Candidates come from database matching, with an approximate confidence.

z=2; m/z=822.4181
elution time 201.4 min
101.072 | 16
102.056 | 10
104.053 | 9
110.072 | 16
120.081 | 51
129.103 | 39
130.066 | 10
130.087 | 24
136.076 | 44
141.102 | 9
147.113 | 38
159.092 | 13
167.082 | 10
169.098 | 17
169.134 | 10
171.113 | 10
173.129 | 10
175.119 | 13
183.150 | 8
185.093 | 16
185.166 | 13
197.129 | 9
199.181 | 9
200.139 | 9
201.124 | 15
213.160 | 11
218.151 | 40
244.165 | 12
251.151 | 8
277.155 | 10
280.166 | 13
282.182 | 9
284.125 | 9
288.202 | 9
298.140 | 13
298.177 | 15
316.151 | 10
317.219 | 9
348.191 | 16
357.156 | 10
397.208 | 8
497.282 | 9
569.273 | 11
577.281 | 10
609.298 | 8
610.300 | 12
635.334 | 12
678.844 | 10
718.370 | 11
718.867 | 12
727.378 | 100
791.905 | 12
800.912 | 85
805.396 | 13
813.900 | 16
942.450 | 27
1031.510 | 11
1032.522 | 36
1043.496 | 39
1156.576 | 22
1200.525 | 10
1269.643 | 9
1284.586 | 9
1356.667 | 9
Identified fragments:
147.11,y1 +K
218.15,y2 +A
317.22,y3 +V
805.40,y7
942.45,y8 +H
1043.50,y9 +T
1156.58,y10 +L
635.33,y11++ +L
678.84,y12++ +S
727.38,y13++ +P
129.10,y1-H2O
130.09,y1-NH3
200.14,y2-H2O
201.12,y2-NH3
718.37,y13-H2O++
718.87,y13-NH3++
357.16,b3-H2O
813.90,p-NH3++
167.08,int. PS-H2O
171.11,int. VA
185.09,int. PS
280.17,int. PSL-H2O
298.18,int. PSL
102.06,E immonium
104.05,M immonium
110.07,H immonium
120.08,F immonium
Hits:
#1 [Carbamyl]-FPSLLTHNENMVAK | 99%
Molecular formula: C72H114N20O22S; Monoisotopic mass: 1642.8137 Da; Share of listed intensity explained: 53%; Bond coverage: 10 of 13; From protein: Large ribosomal subunit protein uL1 (RPL10A, P62906); Position in protein: 134-147; Organism: Homo sapiens; Residues whose order the peaks leave open: N8-M11

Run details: Sample from Homo sapiens. Sample conditions: material: cell line; strain: IGROV1CP. Proteolytic enzyme: trypsin. Fragmentation by HCD.